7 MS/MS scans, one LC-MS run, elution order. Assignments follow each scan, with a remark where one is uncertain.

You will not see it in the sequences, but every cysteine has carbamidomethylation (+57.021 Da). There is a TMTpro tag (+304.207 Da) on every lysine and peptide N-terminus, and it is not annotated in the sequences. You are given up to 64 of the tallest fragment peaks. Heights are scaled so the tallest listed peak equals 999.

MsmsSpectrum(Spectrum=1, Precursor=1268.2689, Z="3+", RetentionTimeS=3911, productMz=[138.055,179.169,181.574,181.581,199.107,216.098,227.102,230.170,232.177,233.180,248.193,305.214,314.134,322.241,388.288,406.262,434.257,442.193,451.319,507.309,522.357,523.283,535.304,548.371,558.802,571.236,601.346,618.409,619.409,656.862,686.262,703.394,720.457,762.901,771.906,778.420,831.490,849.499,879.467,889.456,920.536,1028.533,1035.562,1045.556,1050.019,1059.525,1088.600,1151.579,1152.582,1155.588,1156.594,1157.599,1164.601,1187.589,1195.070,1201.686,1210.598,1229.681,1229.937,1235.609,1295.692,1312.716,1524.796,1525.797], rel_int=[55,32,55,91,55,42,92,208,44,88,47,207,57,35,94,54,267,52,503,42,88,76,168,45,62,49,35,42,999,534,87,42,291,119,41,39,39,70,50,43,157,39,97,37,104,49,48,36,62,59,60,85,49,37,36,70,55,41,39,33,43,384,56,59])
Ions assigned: {"199.107": "int TP", "216.098": "int SQ", "227.102": "int PE", "305.214": "whole tag", "314.134": "int PES", "406.262": "a1", "434.257": "b1", "442.193": "int PESQ", "451.319": "y1", "507.309": "a2", "522.357": "y2", "523.283": "b7++", "535.304": "b2", "558.802": "b8++", "571.236": "int PESQE", "619.409": "y3", "656.862": "b10-H3PO4++", "686.262": "int PESQED", "703.394": "b4", "720.457": "y4", "762.901": "b12-H3PO4++", "831.490": "y5-H2O", "849.499": "y5", "889.456": "b6", "920.536": "y6", "1028.533": "b7-NH3", "1035.562": "y7", "1045.556": "b7", "1050.019": "b19-H3PO4++", "1164.601": "y8", "1201.686": "a9", "1229.681": "b9", "1312.716": "b10-H3PO4", "1524.796": "b12-H3PO4", "1525.797": "b12-H3PO4 13C"}
Rank 1: ETPAGERALT[Phospho]PDSASSGANPESQEDAETPAK as its M+1 isotope (98%)
Measured neutral mass: 3801.785 Da (M+1 peak)

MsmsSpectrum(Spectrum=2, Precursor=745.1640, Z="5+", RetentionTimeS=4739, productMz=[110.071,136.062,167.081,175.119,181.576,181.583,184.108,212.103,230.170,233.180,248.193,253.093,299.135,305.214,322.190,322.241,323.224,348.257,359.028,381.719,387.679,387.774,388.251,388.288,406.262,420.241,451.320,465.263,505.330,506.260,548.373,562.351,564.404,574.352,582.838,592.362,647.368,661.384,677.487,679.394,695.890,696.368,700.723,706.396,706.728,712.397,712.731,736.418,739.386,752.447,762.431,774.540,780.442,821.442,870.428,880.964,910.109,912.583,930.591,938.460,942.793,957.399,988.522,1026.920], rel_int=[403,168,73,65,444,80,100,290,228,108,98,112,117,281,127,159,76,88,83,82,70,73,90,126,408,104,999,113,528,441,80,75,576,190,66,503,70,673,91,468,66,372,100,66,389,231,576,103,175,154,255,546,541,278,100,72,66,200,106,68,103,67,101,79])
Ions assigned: {"110.071": "imm. H", "184.108": "int PN-CO", "212.103": "int PN", "253.093": "int HD", "299.135": "int PNS", "305.214": "whole tag", "387.774": "y4++", "406.262": "b1", "451.320": "y1", "505.330": "b2", "564.404": "y2", "574.352": "b3-H2O", "592.362": "b3", "661.384": "b4-H2O", "677.487": "y3", "679.394": "b4", "752.447": "a5", "762.431": "b5-H2O", "774.540": "y4", "780.442": "b5", "930.591": "y6-H3PO4"}
Rank 1: TVSSTPNSTAEEEAHDLTEHHNSS[Phospho]PLLK as its M+2 isotope (40%); else TVSSTPNSTAEEEAHDLT[Phospho]EHHN[Deamidated]SSPLLK as its M+1 isotope (15%); else TVSSTPNSTAEEEAHDLTEHHNS[Phospho]SPLLK as its M+2 isotope (15%); else TVSSTPNS[Phospho]TAEEEAHDLTEHHNSSPLLK as its M+2 isotope (10%)
Measured neutral mass: 3720.784 Da (M+2 peak)

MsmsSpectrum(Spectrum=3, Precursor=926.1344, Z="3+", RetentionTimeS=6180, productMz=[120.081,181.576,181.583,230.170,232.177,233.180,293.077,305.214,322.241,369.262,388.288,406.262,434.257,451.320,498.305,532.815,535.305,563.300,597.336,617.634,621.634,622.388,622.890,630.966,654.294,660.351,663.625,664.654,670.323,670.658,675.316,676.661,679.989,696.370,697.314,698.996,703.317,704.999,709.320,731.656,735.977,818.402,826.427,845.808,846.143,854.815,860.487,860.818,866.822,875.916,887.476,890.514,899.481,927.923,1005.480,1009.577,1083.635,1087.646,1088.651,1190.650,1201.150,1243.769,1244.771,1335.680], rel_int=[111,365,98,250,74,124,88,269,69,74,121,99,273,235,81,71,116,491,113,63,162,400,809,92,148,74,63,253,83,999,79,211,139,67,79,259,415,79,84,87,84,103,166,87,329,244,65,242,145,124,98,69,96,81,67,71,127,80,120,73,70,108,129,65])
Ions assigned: {"305.214": "whole tag", "406.262": "a1", "434.257": "b1", "451.320": "y1", "535.305": "a2", "563.300": "b2", "622.388": "y8++", "622.890": "y8++ 13C", "660.351": "b3", "826.427": "b5-H3PO4", "1243.769": "y8", "1244.771": "y8 13C"}
Rank 1: EEPPS[Phospho]PVETT[Phospho]PPRSLLEK as its M+2 isotope (45%); else EEPPS[Phospho]PVET[Phospho]TPPRSLLEK as its M+2 isotope (20%)
Too few site-determining ions to place the modification firmly.
Measured neutral mass: 2775.381 Da (M+2 peak)

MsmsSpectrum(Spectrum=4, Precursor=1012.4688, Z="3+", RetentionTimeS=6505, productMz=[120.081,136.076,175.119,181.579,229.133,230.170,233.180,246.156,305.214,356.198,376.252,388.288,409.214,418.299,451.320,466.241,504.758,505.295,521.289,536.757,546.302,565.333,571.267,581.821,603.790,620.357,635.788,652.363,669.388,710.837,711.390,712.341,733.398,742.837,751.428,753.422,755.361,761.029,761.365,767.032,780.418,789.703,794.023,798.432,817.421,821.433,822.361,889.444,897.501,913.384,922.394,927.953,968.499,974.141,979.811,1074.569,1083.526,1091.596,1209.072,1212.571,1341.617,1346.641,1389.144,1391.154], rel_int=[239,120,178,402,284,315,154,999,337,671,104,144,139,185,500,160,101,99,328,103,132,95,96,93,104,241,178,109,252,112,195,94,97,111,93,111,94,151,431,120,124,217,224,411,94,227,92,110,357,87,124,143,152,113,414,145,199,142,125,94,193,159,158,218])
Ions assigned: {"120.081": "imm. F", "175.119": "y1", "246.156": "y2", "305.214": "whole tag", "356.198": "y6++", "466.241": "int PPRD", "521.289": "b2", "546.302": "y10-H3PO4++", "581.821": "y11-H3PO4++", "620.357": "b3", "711.390": "y6", "780.418": "y7-H3PO4", "821.433": "b5", "927.953": "y17-H3PO4++", "968.499": "b6", "979.811": "p-H3PO4+++", "1083.526": "b7", "1091.596": "y10-H3PO4", "1209.072": "y22-H3PO4++", "1212.571": "b8", "1341.617": "b9", "1346.641": "b22-H3PO4++"}
Rank 1: TDVSNFDEEFTGEAPTLS[Phospho]PPRDAR (95%)
Precursor error: -1.2 ppm; Measured neutral mass: 3034.385 Da

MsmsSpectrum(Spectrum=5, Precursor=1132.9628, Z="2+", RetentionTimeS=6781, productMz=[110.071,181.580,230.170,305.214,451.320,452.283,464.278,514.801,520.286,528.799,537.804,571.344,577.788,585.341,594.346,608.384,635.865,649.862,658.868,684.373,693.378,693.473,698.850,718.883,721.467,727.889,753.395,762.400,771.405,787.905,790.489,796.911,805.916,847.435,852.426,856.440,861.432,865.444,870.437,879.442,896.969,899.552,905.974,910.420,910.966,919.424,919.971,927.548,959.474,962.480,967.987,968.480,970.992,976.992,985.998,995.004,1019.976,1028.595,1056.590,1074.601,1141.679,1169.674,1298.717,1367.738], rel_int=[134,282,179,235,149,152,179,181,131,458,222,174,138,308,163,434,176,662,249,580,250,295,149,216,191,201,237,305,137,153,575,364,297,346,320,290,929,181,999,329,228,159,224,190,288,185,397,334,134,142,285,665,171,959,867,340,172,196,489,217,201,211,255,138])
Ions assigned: {"110.071": "imm. H", "305.214": "whole tag", "452.283": "b1", "585.341": "b7-H3PO4++", "608.384": "b2", "649.862": "b8-H3PO4++", "693.378": "b9-H3PO4++", "693.473": "a3", "698.850": "b8++", "721.467": "b3", "790.489": "b4-H3PO4", "927.548": "b5-H3PO4", "1056.590": "b6-H3PO4", "1169.674": "b7-H3PO4", "1298.717": "b8-H3PO4"}
Rank 1: FRIS[Phospho]HELESSS[Phospho]S[Phospho]EVN (50%); else FRIS[Phospho]HELESS[Phospho]SS[Phospho]EVN (25%); else FRIS[Phospho]HELESS[Phospho]S[Phospho]SEVN (15%)
Too few site-determining ions to place the modification firmly.
Measured neutral mass: 2263.911 Da

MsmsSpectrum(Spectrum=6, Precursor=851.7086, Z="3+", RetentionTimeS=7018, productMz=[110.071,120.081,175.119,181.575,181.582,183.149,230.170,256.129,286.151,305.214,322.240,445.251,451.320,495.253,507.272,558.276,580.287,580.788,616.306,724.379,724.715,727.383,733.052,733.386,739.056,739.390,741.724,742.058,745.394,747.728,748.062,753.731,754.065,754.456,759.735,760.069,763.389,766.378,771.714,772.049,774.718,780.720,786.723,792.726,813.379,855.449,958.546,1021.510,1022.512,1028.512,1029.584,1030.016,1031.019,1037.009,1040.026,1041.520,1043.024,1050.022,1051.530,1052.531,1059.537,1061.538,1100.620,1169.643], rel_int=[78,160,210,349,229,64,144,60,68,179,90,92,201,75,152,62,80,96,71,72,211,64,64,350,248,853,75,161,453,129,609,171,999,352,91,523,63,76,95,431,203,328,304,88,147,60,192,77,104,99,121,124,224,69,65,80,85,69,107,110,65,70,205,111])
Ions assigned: {"120.081": "imm. F", "175.119": "y1", "286.151": "y2-NH3", "305.214": "whole tag", "445.251": "y4", "507.272": "b2", "754.456": "y7", "958.546": "y9", "1029.584": "y10", "1100.620": "y11", "1169.643": "y12-H3PO4"}
Rank 1: SDS[Phospho]STS[Phospho]RTS[Phospho]AAGFPLVAAQR (15%); else SDS[Phospho]S[Phospho]TSRTS[Phospho]AAGFPLVAAQR (10%); else SDS[Phospho]ST[Phospho]SRTS[Phospho]AAGFPLVAAQR (10%); else SDSS[Phospho]TS[Phospho]RTS[Phospho]AAGFPLVAAQR (5%)
Too few site-determining ions to place the modification firmly.
Measured neutral mass: 2552.104 Da

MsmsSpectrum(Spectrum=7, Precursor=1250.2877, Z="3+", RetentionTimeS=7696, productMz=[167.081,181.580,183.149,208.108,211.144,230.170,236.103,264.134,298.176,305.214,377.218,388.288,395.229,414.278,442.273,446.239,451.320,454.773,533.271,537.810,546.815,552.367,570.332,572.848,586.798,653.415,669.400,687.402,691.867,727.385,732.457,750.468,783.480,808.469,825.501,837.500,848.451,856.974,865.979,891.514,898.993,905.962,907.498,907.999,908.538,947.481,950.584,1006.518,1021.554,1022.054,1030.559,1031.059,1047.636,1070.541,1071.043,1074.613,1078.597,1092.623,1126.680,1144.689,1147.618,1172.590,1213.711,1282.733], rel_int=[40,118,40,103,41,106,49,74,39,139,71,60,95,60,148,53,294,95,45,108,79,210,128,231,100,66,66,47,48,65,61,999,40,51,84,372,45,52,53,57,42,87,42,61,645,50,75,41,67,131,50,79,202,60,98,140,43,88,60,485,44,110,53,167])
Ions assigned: {"183.149": "int PL-CO", "211.144": "int PL", "298.176": "int PLS", "305.214": "whole tag", "395.229": "int PPLS", "414.278": "a1", "442.273": "b1", "451.320": "y1", "454.773": "b5-H3PO4++", "552.367": "y2", "570.332": "b2", "572.848": "y8++", "586.798": "b7-H3PO4++", "653.415": "y3", "669.400": "b3", "691.867": "b9-H3PO4++", "727.385": "b10-H3PO4++", "732.457": "y4-H2O", "750.468": "y4", "808.469": "b4-NH3", "825.501": "b4", "837.500": "y5", "848.451": "b12-H3PO4++", "905.962": "b13-H3PO4++", "908.538": "b5-H3PO4", "950.584": "y6", "1006.518": "b5", "1047.636": "y7", "1070.541": "b16-H3PO4++", "1071.043": "b16-H3PO4++ 13C", "1126.680": "y8-H2O", "1144.689": "y8", "1172.590": "b7-H3PO4", "1213.711": "y9-H3PO4"}
Rank 1: HQVRT[Phospho]PS[Phospho]PLALEDTVELSS[Phospho]PPLSPTTK (90%)
Precursor error: -0.3 ppm; Measured neutral mass: 3747.841 Da

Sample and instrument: Species sampled: Mus musculus. Conditions of this sample: material: bone marrow-derived macrophages. Protease for the digest: trypsin. Spectra were acquired by HCD fragmentation; the instrument was Orbitrap Eclipse.